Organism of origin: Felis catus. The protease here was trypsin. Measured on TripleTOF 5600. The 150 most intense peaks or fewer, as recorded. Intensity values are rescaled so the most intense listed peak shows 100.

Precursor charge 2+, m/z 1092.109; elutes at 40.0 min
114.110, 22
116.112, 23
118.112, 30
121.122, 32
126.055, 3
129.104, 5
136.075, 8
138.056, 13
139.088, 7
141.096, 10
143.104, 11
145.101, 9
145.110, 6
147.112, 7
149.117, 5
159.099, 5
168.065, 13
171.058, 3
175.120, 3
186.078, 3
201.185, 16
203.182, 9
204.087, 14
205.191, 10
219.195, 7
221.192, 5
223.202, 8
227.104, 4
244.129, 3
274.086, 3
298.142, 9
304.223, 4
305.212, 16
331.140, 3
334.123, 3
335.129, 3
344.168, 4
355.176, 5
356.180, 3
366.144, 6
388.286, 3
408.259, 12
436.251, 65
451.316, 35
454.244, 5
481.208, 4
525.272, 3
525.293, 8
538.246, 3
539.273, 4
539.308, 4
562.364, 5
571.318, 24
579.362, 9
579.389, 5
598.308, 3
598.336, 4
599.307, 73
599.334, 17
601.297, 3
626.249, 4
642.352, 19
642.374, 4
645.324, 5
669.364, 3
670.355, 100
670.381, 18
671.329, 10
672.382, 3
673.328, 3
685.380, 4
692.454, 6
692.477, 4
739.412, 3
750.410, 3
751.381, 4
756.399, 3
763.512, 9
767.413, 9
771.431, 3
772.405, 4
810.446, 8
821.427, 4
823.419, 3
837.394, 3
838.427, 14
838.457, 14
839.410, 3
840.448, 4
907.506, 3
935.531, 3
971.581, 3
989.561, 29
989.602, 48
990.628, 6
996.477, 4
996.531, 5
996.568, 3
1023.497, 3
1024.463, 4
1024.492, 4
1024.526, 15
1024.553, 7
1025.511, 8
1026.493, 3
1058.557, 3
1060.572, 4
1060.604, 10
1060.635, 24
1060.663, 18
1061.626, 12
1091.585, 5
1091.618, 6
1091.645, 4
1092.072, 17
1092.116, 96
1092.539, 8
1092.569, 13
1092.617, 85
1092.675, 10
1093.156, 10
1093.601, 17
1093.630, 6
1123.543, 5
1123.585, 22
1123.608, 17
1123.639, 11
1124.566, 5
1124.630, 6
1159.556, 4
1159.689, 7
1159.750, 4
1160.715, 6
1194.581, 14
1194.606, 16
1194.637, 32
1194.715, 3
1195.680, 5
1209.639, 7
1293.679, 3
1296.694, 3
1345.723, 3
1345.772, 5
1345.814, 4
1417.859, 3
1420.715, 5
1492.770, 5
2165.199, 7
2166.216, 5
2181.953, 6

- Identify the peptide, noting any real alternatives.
  [+304.2054]-MYAPAWVAPEALQK[+304.2054]
ID confidence: secure
Close rivals: none close

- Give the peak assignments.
  451.32 is y1, 692.45 is y3, 763.51 is y4, 989.60 is y6, 1060.64 is y7, 1159.69 is y8, 1345.77 is y9, 436.25 is b1, 599.31 is b2, 670.36 is b3, 767.41 is b4, 838.46 is b5, 1024.53 is b6, 1123.59 is b7, 1194.64 is b8, 1420.72 is b10, 971.58 is y6-H2O, 408.26 is a1, 571.32 is a2, 642.35 is a3, 739.41 is a4, 810.45 is a5, 996.53 is a6, 1092.12 is precursor^2, 227.10 is int(PE), 298.14 is int(APE), 355.18 is int(PAW), 454.24 is int(PAWV), 136.08 is Y immonium, 305.21 is cleaved tag, 114.11 is reporter, 116.11 is reporter, 118.11 is reporter, 121.12 is reporter, 1092.62 is precursor^2 isotope

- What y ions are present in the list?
  y1, y3, y4, y6, y7, y8 and y9.